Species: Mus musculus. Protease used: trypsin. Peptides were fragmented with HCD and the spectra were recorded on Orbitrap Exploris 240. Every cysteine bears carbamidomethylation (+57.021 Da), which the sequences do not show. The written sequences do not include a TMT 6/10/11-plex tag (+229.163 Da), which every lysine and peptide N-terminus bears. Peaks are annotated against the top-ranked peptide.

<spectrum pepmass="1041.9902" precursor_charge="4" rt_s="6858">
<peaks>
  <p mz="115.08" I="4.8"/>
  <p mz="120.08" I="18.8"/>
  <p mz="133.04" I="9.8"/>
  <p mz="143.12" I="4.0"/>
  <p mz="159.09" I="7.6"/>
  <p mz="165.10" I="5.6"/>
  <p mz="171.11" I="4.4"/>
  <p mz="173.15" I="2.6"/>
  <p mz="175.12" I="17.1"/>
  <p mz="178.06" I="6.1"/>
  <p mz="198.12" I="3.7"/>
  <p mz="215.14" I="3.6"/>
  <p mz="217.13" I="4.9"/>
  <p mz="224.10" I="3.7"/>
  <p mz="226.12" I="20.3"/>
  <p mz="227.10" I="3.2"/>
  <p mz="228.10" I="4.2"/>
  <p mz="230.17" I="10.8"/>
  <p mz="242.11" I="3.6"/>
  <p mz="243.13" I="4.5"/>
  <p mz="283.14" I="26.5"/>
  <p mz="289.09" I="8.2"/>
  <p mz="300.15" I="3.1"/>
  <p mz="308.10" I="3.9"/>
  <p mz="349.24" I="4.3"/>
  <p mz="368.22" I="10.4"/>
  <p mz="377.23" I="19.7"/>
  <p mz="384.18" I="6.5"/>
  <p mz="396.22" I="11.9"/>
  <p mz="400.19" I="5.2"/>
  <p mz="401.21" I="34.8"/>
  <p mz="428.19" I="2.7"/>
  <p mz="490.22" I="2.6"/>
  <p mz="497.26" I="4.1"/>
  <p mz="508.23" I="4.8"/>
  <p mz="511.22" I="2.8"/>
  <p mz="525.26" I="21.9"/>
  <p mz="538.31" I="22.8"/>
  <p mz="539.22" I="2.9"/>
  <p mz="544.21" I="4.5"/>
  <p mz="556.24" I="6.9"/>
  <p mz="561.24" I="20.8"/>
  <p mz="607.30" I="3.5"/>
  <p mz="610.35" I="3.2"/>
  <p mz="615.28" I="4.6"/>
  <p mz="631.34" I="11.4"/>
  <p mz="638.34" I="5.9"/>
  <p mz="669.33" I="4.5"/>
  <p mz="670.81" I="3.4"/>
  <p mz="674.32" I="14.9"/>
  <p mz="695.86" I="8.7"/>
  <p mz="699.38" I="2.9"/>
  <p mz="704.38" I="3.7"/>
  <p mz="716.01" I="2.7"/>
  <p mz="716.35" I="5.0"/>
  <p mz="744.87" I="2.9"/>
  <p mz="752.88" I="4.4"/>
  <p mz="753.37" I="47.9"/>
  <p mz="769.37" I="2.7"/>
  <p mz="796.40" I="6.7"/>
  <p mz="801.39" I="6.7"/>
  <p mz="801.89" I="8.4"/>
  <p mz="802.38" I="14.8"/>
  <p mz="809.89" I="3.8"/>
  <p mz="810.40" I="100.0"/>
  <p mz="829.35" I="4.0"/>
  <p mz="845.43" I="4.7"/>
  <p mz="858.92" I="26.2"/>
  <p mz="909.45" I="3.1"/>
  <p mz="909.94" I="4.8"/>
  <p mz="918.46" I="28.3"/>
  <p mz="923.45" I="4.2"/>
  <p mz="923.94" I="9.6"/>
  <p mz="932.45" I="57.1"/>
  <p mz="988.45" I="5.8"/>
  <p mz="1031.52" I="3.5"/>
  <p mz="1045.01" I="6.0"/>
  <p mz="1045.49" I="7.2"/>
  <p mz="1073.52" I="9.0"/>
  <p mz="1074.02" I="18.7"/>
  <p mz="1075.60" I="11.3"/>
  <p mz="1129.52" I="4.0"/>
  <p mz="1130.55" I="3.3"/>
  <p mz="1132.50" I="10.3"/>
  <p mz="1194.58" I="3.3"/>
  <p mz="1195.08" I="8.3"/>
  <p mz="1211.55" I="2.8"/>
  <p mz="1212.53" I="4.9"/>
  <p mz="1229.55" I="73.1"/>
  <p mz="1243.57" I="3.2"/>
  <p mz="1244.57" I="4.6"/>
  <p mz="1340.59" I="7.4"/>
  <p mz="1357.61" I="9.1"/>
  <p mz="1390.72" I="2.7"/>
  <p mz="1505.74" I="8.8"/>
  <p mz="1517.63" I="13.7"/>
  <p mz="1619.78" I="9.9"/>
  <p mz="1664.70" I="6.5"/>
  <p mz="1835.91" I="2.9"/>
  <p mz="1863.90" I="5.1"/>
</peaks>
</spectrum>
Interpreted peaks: 175.12: y1 +R, 401.21: y3 +PE, 561.24: y4 +C, 674.32: y5 +L, 802.38: y6 +Q, 988.45: y7 +W, 1132.50: y9 +SG, 1229.55: y10 +P, 615.28: y10++, 1357.61: y11 +Q, 1517.63: y12 +C, 1664.70: y13 +F, 377.23: b1 +F, 1075.60: b5, 538.31: b5++, 631.34: b6++ +W, 1390.72: b7 +E, 695.86: b7++, 1505.74: b8 +D, 753.37: b8++, 1619.78: b9 +N, 810.40: b9++, 858.92: b10++ +P, 1863.90: b11 +F, 932.45: b11++, 1045.01: b13++ +PQ, 1073.52: b14++ +G, 1194.58: b16++ +IE, 384.18: y3-NH3, 544.21: y4-NH3, 1211.55: y10-H2O, 1212.53: y10-NH3, 1340.59: y11-NH3, 801.39: b9-H2O++, 801.89: b9-NH3++, 923.45: b11-H2O++, 923.94: b11-NH3++, 349.24: a1, 1835.91: a11, 143.12: GI-CO internal, 171.11: GI internal, 198.12: PQ-CO internal, 215.14: IE-CO internal, 224.10: PSG-H2O internal, 226.12: PQ internal, 227.10: PE internal, 242.11: PSG internal, 243.13: IE internal, 283.14: PQG internal, 289.09: CQ internal, 300.15: GIE internal, 308.10: FC internal, 396.22: PQGI internal, 428.19: PSGW internal, 525.26: PQGIE internal, 556.24: PSGWQ internal, 638.34: PQGIEL internal, 669.33: PSGWQL internal, 699.38: PEKD internal, 120.08: immonium F, 133.04: immonium C(cam), 159.09: immonium W, 230.17: cleaved tag, 1074.02: b14++ 13C, 1195.08: b16++ 13C
ID: FPEKDWEDNPFPQGIELFCQPSGWQLCPER (secure, 99%)
Mods: only the fixed ones
Molecular formula: C184[13C]8H276N44[15N]2O54S2
Explained intensity: 83%
Cleavages seen: 22 of 29
Protein's organism: Mus musculus
Observed mass: 4163.932 Da
Stretches of unproven order: P2-D5, P12-Q13, I15-E16, S22-G23, P28-E29